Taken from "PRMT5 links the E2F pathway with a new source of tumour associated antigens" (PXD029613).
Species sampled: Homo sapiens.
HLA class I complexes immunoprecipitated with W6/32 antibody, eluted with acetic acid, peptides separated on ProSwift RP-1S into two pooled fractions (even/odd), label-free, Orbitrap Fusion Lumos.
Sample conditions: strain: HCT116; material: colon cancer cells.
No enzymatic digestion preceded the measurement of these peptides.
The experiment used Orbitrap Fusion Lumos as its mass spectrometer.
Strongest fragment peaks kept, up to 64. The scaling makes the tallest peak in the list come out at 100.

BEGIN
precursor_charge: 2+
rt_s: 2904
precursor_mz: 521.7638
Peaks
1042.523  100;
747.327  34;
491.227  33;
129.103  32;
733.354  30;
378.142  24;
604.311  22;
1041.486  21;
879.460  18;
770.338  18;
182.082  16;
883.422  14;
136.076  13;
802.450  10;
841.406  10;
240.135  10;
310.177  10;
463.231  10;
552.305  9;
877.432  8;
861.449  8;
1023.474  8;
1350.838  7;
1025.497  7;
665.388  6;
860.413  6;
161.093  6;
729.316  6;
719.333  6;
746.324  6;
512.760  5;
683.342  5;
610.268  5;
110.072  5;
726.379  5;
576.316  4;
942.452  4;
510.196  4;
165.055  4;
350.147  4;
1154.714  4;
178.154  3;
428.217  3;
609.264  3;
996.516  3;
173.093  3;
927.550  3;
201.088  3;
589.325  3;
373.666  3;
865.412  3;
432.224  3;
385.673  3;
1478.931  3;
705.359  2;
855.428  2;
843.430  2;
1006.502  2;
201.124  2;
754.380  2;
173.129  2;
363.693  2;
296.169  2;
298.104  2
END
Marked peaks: [(110.072, "immonium H"), (136.076, "immonium Y"), (182.082, "y1"), (310.177, "y2"), (350.147, "a3"), (378.142, "b3"), (463.231, "a4"), (491.227, "b4"), (512.760, "precursor-H2O²⁺"), (552.305, "y4"), (576.316, "a5"), (604.311, "b5"), (665.388, "y5"), (705.359, "a6"), (733.354, "b6"), (802.450, "y6"), (861.449, "b7"), (1042.523, "precursor")]
Interpretation: [Gln->pyro-Glu]-QEHLIEKY
Match confidence: 99%
PTMs: cyclisation to pyroglutamate on the N-terminus | Molecular formula: C48H71N11O15 | Theoretical neutral mass: 1041.5131 Da | Matched intensity: 51% | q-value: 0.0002 | Taxon: Homo sapiens | Neutral mass: 1041.513 Da | Order not shown by the fragments: Q1-E2